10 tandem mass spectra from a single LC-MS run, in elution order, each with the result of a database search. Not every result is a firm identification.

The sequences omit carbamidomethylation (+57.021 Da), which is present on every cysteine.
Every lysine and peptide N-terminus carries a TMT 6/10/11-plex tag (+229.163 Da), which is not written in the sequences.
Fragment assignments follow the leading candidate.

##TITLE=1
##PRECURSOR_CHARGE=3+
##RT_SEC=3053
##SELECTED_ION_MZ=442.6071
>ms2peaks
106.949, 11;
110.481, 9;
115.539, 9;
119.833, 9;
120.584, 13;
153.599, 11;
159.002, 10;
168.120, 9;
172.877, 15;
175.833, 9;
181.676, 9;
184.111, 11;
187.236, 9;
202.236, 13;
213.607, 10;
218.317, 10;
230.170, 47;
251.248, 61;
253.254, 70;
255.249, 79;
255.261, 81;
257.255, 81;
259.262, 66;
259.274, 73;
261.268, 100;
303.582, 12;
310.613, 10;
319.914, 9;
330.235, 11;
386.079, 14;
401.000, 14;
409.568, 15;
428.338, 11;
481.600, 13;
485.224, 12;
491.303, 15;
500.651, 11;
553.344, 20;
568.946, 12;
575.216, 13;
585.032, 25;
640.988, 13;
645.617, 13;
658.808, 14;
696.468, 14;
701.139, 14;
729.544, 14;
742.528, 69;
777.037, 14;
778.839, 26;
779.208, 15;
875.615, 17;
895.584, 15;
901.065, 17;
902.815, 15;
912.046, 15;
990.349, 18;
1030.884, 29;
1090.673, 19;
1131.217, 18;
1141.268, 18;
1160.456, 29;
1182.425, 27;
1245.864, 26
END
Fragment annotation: nothing assigned
Top candidate: none found

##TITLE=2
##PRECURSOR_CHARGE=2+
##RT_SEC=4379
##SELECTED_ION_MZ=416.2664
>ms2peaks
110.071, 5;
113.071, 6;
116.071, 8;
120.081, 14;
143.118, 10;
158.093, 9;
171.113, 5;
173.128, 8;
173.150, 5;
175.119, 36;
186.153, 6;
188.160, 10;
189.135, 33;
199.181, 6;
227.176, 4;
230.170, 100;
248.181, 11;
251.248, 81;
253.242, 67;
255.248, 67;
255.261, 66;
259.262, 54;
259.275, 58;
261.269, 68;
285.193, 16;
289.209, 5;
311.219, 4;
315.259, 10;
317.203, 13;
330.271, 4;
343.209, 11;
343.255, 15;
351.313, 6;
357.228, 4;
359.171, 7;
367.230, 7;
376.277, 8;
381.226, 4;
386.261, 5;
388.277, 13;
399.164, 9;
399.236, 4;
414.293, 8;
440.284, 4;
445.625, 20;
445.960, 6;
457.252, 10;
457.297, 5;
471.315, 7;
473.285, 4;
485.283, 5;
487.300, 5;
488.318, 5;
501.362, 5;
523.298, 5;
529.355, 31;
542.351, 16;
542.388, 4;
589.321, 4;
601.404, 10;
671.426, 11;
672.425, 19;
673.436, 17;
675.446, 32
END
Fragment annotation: nothing assigned
Top candidate: unassigned

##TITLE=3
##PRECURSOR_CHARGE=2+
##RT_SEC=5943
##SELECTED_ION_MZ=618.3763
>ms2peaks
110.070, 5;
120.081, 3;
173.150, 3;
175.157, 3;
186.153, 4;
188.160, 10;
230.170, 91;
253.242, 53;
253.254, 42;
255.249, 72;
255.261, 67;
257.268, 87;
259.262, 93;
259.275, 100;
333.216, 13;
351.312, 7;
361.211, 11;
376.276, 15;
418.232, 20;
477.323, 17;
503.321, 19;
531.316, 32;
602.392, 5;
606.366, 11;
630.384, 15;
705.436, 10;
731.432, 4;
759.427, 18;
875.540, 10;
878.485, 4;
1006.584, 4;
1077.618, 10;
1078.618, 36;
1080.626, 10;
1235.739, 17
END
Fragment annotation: 230.170 = tag ion, 531.316 = b3, 418.232 = b2, 503.321 = a3, 759.427 = b5, 477.323 = y2, 1235.739 = precursor, 376.276 = y1, 630.384 = b4, 333.216 = a1, 606.366 = y3, 361.211 = b1, 705.436 = y4, 875.540 = y6, 602.392 = a4, 731.432 = a5
Top candidate: MGLVETK [good]

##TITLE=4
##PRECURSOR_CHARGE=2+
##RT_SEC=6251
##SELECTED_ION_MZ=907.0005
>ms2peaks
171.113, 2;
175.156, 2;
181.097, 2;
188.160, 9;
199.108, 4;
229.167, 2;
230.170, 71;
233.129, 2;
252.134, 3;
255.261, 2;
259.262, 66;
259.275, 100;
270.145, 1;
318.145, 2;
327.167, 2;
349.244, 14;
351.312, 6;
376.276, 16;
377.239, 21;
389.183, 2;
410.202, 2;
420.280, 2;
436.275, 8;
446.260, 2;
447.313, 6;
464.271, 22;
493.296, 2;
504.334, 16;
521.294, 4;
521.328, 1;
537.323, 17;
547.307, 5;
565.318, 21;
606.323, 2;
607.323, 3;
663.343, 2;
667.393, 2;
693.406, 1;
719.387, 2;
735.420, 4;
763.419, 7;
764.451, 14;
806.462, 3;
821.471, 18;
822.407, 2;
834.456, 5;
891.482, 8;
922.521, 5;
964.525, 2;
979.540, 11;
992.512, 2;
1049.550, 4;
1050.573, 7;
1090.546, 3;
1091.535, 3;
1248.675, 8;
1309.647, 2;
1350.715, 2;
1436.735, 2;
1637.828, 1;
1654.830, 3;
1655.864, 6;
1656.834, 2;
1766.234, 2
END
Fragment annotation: nothing assigned
Top candidate: unassigned

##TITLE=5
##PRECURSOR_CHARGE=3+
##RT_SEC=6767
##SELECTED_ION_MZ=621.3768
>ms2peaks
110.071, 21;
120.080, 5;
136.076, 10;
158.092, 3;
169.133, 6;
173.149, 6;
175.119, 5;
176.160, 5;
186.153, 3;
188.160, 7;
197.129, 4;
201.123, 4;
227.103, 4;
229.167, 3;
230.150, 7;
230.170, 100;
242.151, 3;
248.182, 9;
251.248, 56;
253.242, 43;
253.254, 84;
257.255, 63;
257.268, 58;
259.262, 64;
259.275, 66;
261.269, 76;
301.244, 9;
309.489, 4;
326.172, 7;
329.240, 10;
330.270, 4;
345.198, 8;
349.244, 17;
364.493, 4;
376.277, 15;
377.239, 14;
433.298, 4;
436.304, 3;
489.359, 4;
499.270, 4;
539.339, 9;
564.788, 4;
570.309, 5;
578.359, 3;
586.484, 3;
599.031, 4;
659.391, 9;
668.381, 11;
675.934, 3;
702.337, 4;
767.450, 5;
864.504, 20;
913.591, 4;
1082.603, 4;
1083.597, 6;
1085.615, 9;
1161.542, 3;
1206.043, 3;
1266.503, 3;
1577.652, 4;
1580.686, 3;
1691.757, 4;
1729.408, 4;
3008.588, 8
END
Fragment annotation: nothing assigned
Top candidate: unassigned

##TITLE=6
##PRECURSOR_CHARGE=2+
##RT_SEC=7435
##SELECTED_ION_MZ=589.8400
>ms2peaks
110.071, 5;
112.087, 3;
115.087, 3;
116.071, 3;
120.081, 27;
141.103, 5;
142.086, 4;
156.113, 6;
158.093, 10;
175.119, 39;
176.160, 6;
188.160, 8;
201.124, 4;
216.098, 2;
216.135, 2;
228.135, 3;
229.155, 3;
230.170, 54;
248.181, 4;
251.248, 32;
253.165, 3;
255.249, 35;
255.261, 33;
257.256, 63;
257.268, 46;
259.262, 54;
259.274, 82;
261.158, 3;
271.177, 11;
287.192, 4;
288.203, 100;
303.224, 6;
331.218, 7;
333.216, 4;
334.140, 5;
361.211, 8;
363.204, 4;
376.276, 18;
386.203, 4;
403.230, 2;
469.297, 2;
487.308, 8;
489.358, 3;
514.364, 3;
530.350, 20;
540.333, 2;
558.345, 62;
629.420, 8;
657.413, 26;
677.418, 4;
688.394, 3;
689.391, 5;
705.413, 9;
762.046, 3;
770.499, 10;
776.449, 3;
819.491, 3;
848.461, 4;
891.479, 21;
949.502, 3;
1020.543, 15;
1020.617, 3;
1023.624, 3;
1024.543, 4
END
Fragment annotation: 288.203 = y2, 558.345 = b3, 230.170 = tag ion, 175.119 = y1, 120.081 = immonium F, 891.479 = b6, 530.350 = a3, 271.177 = y2-NH3, 158.093 = y1-NH3, 705.413 = b4, 331.218 = b1, 303.224 = a1, 334.140 = int FAD, 677.418 = a4, 848.461 = y7, 386.203 = y3-NH3, 776.449 = b5, 112.087 = immonium R-NH3, 688.394 = b4-NH3, 403.230 = y3, 540.333 = b3-H2O
Top candidate: TNLFADLR [good]

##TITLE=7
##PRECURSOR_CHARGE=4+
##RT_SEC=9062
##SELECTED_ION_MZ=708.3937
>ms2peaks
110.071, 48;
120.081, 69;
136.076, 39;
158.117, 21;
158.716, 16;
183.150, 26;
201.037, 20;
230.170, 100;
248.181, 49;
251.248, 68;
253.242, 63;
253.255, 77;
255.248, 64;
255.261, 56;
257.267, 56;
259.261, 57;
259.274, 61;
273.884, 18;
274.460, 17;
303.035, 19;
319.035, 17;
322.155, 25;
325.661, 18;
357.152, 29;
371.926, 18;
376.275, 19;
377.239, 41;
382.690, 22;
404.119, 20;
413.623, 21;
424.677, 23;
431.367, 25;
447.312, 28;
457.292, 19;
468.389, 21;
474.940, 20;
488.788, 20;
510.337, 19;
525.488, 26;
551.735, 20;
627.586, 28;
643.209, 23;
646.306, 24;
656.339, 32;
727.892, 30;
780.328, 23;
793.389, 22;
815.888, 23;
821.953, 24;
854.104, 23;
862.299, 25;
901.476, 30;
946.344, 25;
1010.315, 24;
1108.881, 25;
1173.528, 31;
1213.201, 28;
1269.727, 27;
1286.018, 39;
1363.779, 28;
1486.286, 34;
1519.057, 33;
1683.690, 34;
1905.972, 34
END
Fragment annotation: nothing assigned
Top candidate: unknown

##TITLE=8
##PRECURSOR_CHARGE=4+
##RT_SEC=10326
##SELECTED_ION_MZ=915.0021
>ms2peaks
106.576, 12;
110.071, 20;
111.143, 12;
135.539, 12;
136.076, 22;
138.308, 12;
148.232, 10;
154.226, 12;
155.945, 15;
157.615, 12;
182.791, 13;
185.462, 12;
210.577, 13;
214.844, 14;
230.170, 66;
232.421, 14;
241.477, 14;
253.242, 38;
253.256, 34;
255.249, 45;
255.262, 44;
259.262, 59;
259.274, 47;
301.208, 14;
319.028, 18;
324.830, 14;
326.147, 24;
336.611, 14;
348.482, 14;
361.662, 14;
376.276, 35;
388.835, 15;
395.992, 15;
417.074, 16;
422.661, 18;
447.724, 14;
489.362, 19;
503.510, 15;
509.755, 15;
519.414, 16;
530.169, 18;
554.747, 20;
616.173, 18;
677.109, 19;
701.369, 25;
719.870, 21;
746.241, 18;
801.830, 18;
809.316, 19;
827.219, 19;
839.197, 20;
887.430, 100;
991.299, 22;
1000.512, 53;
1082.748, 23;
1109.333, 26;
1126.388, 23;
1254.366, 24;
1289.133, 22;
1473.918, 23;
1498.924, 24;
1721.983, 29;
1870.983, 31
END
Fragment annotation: 887.430 = b7, 230.170 = tag ion, 1000.512 = b8, 376.276 = y1, 701.369 = b5, 136.076 = immonium Y, 489.362 = y2, 301.208 = b1
Top candidate: AVDADADLPNNLVYYSLVADKNNAYLK [tentative]

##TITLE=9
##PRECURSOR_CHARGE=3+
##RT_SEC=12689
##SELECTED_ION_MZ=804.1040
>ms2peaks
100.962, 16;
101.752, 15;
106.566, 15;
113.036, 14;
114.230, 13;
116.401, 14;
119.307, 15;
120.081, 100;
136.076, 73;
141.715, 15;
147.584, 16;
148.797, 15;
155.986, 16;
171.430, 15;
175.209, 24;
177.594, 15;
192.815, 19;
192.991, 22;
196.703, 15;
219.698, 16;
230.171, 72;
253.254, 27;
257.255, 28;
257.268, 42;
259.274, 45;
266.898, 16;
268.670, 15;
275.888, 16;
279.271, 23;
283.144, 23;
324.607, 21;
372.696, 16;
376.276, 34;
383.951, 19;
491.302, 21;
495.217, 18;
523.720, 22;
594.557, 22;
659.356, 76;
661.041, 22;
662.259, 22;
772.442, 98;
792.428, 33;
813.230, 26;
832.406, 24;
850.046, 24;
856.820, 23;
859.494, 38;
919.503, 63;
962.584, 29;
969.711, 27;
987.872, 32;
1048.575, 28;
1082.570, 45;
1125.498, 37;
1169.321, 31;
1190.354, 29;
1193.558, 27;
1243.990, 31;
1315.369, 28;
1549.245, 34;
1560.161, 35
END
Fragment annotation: 120.081 = immonium F, 772.442 = b5, 659.356 = b4, 136.076 = immonium Y, 230.171 = tag ion, 919.503 = b6, 1082.570 = b7, 376.276 = y1, 792.428 = y5, 491.302 = y2
Top candidate: VTDNLFYFYLLSDVDK [good]

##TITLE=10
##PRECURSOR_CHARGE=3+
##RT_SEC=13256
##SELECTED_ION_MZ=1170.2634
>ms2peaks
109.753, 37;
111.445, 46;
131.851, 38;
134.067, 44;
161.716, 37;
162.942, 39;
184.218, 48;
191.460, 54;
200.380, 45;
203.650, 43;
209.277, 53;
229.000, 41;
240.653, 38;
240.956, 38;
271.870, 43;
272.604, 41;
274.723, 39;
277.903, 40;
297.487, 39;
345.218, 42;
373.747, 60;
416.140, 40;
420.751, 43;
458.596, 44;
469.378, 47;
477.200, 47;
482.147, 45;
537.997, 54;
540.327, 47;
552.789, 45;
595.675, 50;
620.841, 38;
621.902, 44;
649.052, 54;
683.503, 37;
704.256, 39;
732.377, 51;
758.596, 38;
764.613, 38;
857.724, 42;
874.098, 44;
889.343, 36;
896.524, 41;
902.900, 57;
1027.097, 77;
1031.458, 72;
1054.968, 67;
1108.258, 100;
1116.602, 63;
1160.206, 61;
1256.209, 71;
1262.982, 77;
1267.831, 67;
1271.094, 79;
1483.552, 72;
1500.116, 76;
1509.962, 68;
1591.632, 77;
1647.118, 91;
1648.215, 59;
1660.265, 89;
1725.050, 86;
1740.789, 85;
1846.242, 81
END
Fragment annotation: nothing assigned
Top candidate: not identified

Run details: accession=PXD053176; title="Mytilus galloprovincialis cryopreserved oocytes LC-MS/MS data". This sample is of Mytilus galloprovincialis origin. The study tests how two cryoprotectants, dimethyl sulfoxide and ethylene glycol, affect Mediterranean mussel oocytes, either alone with flash freezing or followed by monitored slow freezing, against seawater controls. Oocytes from four females were split into five treatments. The 20 samples were TMT-labelled and pooled, so each run holds a mix of conditions. Recorded for this sample: material: oocytes; multiplexed conditions: seawater control, DMSO 1.5 M, ethylene glycol 1.5 M, each cryoprotectant with flash freezing or monitored slow freezing; fraction: 6. Digestion of the proteins employed trypsin. The spectra were recorded on LTQ Orbitrap Elite.